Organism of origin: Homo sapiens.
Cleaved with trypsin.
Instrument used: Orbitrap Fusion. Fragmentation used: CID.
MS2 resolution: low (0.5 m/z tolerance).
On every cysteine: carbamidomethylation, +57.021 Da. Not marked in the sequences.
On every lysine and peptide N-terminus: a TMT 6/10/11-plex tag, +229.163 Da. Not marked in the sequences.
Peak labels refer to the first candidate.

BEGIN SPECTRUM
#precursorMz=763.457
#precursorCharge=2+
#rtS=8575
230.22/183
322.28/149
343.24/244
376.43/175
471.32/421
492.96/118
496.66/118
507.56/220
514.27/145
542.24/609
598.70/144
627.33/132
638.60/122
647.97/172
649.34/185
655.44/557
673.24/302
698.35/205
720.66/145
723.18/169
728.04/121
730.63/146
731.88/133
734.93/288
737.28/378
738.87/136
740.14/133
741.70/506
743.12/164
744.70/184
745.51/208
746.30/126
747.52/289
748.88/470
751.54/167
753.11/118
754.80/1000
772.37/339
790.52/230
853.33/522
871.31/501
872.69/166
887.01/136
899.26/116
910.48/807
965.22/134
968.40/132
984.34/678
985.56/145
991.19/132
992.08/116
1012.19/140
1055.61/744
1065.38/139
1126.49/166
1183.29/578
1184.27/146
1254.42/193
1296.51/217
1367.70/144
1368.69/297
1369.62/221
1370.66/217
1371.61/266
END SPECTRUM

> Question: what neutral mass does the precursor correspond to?
1524.899 Da [(m/z − 1.00728) × 2].

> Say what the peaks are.
| m/z | ion |
|---|---|
| 673.24 | y6 |
| 772.37 | y7 +V |
| 871.31 | y8 +V |
| 984.34 | y9 +L |
| 492.96 | y9^2 |
| 1183.29 | y11 +QA |
| 343.24 | b1 +L |
| 655.44 | b4 +QAL |
| 853.33 | b6 +VV |
| 1126.49 | b9 +MAA |
| 737.28 | b5-17 |
| 514.27 | a3 |
| 627.33 | a4 |
| 471.32 | y4 or b2 |
| 542.24 | y5 or b3 |
| 1055.61 | y10 or b8 |
| 754.80 | precursor-18^2 |
| 1184.27 | y11 13C |

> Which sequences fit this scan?
  LQALVVMAAQPR, near certain, 99%

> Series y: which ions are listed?
y6, y7, y8, y9 and y11.

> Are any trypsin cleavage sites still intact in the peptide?
No missed cleavages.